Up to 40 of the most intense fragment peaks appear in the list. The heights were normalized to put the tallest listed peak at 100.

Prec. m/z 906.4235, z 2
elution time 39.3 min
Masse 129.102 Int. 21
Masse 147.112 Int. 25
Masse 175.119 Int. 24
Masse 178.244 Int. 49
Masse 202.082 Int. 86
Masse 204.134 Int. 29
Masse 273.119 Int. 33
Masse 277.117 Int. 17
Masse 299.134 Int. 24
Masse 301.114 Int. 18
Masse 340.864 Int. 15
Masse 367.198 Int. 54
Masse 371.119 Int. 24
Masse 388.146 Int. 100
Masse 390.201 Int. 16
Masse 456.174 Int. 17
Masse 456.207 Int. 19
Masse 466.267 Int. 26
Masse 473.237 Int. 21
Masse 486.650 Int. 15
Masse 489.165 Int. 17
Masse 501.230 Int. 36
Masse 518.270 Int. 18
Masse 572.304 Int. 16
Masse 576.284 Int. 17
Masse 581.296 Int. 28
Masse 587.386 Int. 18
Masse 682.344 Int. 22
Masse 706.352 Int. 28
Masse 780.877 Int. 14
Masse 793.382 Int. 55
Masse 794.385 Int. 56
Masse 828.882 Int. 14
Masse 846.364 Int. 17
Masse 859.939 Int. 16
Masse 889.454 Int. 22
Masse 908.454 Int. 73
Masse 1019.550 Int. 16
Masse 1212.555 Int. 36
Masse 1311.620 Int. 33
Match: SNADIVC(+57.02)LQETDVYGK
Estimated confidence: 0.99
Modified residues: carbamidomethylation on C7
Molecular formula: C76H122N20O29S
Monoisotopic mass: 1810.8407 Da
Precursor mass error: -4.6 ppm
Share of listed intensity explained: 50%
Bond coverage: 11 of 15
Precursor neutral mass: 1810.832 Da
Stretches of unproven order: S1-N2, C7-E10
Peak assignments:
129.102  y1-H2O
147.112  y1
202.082  b2
204.134  y2
273.119  b3
301.114  NAD internal
367.198  y3
371.119  b4-NH3
388.146  b4
466.267  y4
473.237  a5
501.230  b5
581.296  y5
682.344  y6
1212.555  y10
1311.620  y11

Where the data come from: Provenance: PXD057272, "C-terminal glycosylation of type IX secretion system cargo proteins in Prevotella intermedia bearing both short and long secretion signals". The biological source of the sample is Prevotella intermedia ATCC 25611 = DSM 20706. The sample: strain: ATCC 25611; medium: brain-heart infusion and tryptic soy broth with hemin, vitamin K and cysteine; time: 24 h growth. The digestion used trypsin. Acquisition instrument: Orbitrap Fusion Lumos.